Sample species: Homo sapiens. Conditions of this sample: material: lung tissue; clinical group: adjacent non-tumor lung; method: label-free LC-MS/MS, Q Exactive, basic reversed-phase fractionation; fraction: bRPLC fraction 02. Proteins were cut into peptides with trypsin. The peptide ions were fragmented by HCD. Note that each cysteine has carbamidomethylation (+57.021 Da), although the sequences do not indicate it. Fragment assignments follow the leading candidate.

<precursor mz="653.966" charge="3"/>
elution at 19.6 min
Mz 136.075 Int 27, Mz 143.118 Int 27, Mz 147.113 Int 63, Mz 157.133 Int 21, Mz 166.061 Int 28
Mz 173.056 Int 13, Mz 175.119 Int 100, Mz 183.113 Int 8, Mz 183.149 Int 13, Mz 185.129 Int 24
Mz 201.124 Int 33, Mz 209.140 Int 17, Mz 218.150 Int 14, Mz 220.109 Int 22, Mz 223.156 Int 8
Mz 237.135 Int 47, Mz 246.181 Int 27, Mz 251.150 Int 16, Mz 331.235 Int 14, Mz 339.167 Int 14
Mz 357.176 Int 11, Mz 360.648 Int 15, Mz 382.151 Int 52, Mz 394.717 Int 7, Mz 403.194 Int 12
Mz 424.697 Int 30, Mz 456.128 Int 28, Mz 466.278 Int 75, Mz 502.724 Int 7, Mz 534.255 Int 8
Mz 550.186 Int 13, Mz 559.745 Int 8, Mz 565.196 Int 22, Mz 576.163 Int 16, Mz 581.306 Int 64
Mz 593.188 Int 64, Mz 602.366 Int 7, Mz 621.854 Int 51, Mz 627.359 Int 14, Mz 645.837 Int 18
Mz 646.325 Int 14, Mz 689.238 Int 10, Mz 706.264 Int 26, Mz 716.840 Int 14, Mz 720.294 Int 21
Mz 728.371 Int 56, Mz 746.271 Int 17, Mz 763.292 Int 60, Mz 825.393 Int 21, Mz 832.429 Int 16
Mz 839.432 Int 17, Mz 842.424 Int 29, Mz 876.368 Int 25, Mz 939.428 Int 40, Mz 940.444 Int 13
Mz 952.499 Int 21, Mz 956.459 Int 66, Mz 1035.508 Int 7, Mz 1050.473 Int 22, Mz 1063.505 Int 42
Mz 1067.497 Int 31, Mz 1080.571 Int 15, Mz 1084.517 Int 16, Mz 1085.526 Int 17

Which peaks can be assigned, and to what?
175.119 y1 +R
466.278 y3 +YK
581.306 y4 +D
728.371 y5 +F
842.424 y6 +N
956.459 y7 +N
1084.517 y8 +Q
456.128 b3 +(carb)-DCH
593.188 b4 +H
706.264 b5 +L
763.292 b6 +G
382.151 b6^2
876.368 b7 +I
502.724 b8^2 +Q
559.745 b9^2 +N
825.393 y6-NH3
939.428 y7-NH3
1067.497 y8-NH3
534.255 y8-NH3^2
565.196 a4
223.156 internal HL-CO
251.150 internal HL
136.075 immonium Y
1085.526 y8+i

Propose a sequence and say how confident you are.
(carb)-DCHHLGIQNNFDYKR [very strong]

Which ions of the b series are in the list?
b3, b4, b5, b6, b7, b8 and b9.

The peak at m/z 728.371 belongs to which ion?
The peak at m/z 728.371 is y5: the last 5 residues (FDYKR), charge 1+.

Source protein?
Deoxynucleoside triphosphate triphosphohydrolase SAMHD1 (SAMHD1, Q9Y3Z3), residues 319 to 333.

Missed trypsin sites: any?
1: after K14.